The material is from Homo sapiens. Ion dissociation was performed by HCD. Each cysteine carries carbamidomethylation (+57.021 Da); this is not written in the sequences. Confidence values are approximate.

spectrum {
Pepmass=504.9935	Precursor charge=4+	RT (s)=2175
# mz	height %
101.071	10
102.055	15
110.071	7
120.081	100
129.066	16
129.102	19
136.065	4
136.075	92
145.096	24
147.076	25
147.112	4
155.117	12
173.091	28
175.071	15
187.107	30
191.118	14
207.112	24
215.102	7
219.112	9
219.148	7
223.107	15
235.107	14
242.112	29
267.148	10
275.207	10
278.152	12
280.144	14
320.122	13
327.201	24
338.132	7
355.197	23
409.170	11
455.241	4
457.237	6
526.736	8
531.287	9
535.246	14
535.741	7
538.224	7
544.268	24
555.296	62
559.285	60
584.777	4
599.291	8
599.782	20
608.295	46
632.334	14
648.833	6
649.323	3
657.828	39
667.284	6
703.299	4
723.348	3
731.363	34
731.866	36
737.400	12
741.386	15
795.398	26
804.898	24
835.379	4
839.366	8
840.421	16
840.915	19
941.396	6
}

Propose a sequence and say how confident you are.
SSYAFFVQTCREEHKK [99%]

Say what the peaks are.
101.07 immonium Q, 102.06 immonium E, 110.07 immonium H, 120.08 immonium F, 129.10 y1-H2O+, 136.08 immonium Y, 147.08 a2+, 147.11 y1+, 175.07 b2+, 191.12 int. AF-CO, 207.11 int. YA-CO, 219.11 int. AF, 235.11 int. YA, 275.21 y2+, 320.12 b3-H2O+, 338.13 b3+, 409.17 b4+, 538.22 b5-H2O+, 544.27 y8++, 599.29 y9-H2O++, 599.78 y9-NH3++, 608.30 y9++, 649.32 y10-NH3++, 657.83 y10++, 703.30 b6+, 731.36 y11++, 731.87 y11++ 13C, 804.90 y12++, 840.42 y13++, 840.92 y13++ 13C

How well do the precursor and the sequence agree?
The expected m/z is 504.9954, making the error -3.7 ppm.

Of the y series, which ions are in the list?
y1, y2, y8, y9, y10, y11, y12 and y13.

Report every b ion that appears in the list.
b2, b3, b4 and b6.

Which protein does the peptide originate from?
High mobility group protein B1 (HMGB1, P09429), residues 14 to 29 (other genes whose proteins hold it: 2).